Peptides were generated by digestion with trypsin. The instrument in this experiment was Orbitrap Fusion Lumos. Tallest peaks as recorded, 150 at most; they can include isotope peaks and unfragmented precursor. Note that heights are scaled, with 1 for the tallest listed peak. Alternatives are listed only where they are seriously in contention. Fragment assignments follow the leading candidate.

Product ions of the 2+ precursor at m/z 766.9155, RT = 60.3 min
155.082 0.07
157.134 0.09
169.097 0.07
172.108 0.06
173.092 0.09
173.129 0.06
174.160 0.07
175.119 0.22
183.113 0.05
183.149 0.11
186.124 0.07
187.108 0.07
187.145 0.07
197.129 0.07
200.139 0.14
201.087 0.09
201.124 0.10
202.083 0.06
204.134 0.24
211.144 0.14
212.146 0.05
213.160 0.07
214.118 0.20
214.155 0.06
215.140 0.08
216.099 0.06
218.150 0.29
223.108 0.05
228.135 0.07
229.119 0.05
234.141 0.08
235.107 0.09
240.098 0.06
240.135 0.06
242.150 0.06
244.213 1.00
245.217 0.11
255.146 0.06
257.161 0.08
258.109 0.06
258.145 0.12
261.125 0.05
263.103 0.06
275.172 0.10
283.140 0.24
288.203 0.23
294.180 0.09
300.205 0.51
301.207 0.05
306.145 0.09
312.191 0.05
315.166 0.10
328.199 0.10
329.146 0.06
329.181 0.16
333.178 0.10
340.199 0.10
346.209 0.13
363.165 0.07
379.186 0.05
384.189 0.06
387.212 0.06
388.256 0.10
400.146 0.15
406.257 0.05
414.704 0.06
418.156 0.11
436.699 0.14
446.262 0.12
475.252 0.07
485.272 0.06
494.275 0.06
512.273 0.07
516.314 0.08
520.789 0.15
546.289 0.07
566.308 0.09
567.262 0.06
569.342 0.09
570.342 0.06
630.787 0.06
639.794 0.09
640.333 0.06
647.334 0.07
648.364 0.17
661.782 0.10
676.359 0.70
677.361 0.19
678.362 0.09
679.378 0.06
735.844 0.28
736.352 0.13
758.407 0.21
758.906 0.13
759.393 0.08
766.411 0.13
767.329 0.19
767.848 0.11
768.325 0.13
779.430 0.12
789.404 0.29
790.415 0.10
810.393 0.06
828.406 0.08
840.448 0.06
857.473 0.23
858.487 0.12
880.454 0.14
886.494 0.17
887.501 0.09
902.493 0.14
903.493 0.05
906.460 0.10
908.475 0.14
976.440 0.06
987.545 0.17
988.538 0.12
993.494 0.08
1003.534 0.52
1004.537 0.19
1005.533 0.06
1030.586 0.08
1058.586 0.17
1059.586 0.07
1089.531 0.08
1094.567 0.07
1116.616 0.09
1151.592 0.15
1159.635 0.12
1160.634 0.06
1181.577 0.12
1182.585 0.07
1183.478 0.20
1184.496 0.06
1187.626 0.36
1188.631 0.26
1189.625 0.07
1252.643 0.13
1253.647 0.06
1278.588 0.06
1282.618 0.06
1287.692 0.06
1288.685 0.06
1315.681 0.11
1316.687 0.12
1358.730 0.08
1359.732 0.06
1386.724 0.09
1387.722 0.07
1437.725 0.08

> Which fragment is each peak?
676.359 = b5; 1187.626 = b10; 218.150 = y2; 1188.631 = b10+i; 857.473 = y8; 758.407 = prec-NH3²⁺; 677.361 = b5+i; 886.494 = b7; 987.545 = b8; 1058.586 = b9; 648.364 = a5; 329.181 = y3-NH3; 520.789 = b9-H2O²⁺; 200.139 = y2-H2O; 758.906 = prec-NH3²⁺+i; 346.209 = y3; 1316.687 = b11+i; 1159.635 = a10; 1315.681 = b11; 201.124 = y2-NH3; 315.166 = y6-H2O²⁺; 328.199 = y3-H2O; 294.180 = int(PLT-H2O); 1386.724 = b12; 887.501 = b7+i; 678.362 = b5+2i; 1358.730 = a12; 1030.586 = a9; 546.289 = y5; 1059.586 = b9+i; 1189.625 = b10+2i; 1387.722 = b12+i; 475.252 = y4; 647.334 = y6; 512.273 = int(PLTAE); 640.333 = int(PLTAEQ); 1287.692 = a11; 1288.685 = a11+i; 494.275 = b8²⁺; 329.146 = int(AEQ); 1160.634 = a10+i; 840.448 = y8-NH3; 485.272 = b8-H2O²⁺; 1359.732 = a12+i; 387.212 = b6²⁺; 312.191 = int(PLT)

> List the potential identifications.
{"RFC[Carbamidomethyl]LVPLTAEQAK": "very high, 99%"}

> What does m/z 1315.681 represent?
m/z: 1315.681 | Ion: b11 | Description: the first 11 residues (RFCLVPLTAEQ), charge 1+

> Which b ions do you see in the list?
b5, b6, b7, b8, b9, b10, b11 and b12.

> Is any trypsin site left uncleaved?
Number missed: 1, directly after R1.